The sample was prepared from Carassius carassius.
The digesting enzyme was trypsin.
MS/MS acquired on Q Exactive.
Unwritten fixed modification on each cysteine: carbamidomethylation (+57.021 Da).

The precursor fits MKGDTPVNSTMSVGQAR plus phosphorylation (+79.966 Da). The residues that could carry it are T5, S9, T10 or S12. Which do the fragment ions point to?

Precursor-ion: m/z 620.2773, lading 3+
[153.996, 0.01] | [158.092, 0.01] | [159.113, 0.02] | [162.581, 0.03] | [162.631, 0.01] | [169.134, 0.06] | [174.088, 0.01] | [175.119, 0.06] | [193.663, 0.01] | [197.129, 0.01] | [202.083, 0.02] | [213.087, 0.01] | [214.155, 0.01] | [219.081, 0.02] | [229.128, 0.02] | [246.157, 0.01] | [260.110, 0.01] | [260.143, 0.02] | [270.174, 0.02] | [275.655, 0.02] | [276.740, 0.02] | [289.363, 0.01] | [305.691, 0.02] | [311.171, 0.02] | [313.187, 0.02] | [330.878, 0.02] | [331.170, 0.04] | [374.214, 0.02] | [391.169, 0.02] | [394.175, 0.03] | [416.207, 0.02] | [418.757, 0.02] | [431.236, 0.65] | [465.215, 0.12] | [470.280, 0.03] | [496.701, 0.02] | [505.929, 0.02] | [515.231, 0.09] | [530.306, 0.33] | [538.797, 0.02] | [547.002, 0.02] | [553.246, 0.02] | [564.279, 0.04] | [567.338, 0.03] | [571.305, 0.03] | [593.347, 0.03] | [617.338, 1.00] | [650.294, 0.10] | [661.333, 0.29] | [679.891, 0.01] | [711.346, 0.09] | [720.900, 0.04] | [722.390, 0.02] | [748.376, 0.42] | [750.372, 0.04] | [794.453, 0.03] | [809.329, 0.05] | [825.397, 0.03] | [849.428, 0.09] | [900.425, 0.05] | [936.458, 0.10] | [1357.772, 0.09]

The modification resides on T5; written in full, MKGDT(+79.97)PVNSTMSVGQAR. The assignment to T5 agrees with b7 at 809.329 and y9 at 936.458, while the assignment to S9 does not. T5 accounts for b7 at 809.329, y8 at 849.428 and y9 at 936.458, which T10 cannot do. T5, not S12, is consistent with y6 at 617.338, y7 at 748.376 and y9 at 936.458.

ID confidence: near certain, 99%
Fragment annotation: y1 175.119; y2 246.157; y3 374.214; y4 431.236; y5 530.306; y6 617.338; y7 748.376; y8 849.428; y9 936.458; b2 260.143; b7 809.329; y1-NH3 158.092; y2-NH3 229.128; y8-H2O++ 416.207; b5-H3PO4 515.231; b7-H3PO4 711.346; b8-H3PO4 825.397; b9-H2O++ 496.701; internal PV-CO 169.134; internal NS-CO 174.088; internal PV 197.129; internal NS 202.083; internal MS 219.081; internal PVN 311.171